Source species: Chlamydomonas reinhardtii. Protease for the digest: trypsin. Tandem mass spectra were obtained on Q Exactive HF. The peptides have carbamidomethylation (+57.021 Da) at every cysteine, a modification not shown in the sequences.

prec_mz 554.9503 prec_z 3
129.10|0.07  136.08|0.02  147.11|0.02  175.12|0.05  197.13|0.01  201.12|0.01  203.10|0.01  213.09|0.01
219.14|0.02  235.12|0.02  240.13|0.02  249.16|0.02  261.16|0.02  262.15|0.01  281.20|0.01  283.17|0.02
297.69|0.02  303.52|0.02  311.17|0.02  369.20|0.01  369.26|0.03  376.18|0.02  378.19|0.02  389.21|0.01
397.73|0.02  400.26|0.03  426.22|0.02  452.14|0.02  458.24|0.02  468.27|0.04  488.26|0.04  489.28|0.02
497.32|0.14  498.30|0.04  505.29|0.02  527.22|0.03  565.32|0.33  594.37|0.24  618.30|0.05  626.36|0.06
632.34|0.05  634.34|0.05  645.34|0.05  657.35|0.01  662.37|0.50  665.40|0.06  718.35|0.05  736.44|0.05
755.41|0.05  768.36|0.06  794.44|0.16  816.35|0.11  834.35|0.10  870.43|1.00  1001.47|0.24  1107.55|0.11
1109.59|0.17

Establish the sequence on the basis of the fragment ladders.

Neutral precursor mass: 1661.829 Da, from m/z 554.9503 at charge 3+.

y series, read from the C-terminus, beginning at water plus a proton (19.018):
y1 175.12: +156.10 = R
y3 369.20: +194.08 = a mass that would fit G + H
y4 468.27: +99.07 = V
y5 565.32: +97.05 = P
y6 662.37: +97.05 = P
The last y ion falls 1000.47 short of MH+, which corresponds to an unassigned stretch

Take a proton (1.007) as the start and read the b series from the N-terminus:
b? 369.26: +368.25 = an unassigned stretch
b? 498.30: +129.04 = E
b? 626.36: +128.06 = Q
b? 755.41: +129.05 = E
b? 870.43: +115.02 = D
b? 1001.47: +131.04 = M

Result: {368.25}EQEDMPPV{194.08}R, incomplete where a mass is shown.

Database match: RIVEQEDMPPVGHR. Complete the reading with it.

RIV accounts for the 368.25 gap (calc. 368.254).
GH accounts for the 194.08 gap (calc. 194.080).
The whole peptide comes to 1661.831 Da, against 1661.829 measured.

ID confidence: very strong, 99%
Fragment assignments: y1 175.12, y3 369.20, y4 468.27, y5 565.32, y5++ 283.17, y6 662.37, b3 369.26, b4 498.30, b5 626.36, b6 755.41, b7 870.43, b8 1001.47, y6-NH3 645.34, int. PV 197.13, int. PPVGH 488.26